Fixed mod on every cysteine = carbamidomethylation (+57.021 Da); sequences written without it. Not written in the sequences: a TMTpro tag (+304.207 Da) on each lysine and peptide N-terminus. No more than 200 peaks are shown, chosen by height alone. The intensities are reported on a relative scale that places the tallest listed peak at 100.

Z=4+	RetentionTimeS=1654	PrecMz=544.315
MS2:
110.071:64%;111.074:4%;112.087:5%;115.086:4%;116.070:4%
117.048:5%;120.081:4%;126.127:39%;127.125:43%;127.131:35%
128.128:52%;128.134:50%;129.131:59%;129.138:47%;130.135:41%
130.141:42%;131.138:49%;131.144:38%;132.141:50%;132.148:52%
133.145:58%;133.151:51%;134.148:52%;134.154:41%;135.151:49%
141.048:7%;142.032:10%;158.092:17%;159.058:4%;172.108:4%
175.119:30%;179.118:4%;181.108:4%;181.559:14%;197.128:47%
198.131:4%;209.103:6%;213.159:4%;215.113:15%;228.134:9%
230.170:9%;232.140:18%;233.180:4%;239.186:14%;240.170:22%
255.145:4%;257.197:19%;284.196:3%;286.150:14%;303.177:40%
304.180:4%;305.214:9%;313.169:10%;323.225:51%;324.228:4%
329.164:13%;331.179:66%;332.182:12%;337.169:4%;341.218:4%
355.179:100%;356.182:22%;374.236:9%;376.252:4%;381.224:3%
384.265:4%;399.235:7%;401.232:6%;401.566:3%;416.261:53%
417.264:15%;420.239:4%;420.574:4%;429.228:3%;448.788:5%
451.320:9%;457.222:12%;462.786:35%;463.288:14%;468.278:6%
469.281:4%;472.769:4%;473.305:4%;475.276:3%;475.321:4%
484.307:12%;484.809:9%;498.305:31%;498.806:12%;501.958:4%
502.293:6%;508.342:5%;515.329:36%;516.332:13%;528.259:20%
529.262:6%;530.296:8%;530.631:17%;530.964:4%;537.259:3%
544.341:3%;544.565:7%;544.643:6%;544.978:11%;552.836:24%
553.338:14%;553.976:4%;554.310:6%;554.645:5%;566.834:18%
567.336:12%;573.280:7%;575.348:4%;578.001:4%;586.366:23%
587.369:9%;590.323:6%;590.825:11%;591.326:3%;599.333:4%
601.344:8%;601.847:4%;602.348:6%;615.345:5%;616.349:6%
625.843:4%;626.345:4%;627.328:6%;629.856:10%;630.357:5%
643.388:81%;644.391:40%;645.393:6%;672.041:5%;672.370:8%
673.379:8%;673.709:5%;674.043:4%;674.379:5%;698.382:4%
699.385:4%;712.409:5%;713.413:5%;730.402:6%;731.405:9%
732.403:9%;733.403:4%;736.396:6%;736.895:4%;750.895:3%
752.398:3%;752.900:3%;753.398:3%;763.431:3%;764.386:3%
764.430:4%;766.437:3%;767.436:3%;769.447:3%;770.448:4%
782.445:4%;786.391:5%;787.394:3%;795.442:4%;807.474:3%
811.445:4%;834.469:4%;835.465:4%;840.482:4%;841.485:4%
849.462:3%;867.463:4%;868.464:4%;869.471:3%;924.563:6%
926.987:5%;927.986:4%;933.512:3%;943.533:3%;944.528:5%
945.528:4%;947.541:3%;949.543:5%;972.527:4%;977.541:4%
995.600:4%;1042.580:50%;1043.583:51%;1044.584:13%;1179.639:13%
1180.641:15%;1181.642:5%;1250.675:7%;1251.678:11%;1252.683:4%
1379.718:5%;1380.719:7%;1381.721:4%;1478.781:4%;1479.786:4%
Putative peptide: unassigned
Neutral mass: 2173.231 Da

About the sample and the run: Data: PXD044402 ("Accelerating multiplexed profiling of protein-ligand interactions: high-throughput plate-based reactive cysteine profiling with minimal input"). Sample organism: Homo sapiens. Sample conditions: strain: HEK293T; material: cell lysate; extract: DBIA-labelled cysteine peptides, streptavidin enrichment. Digestion of the proteins employed trypsin. Fragment spectra were generated by HCD and measured on Orbitrap Eclipse.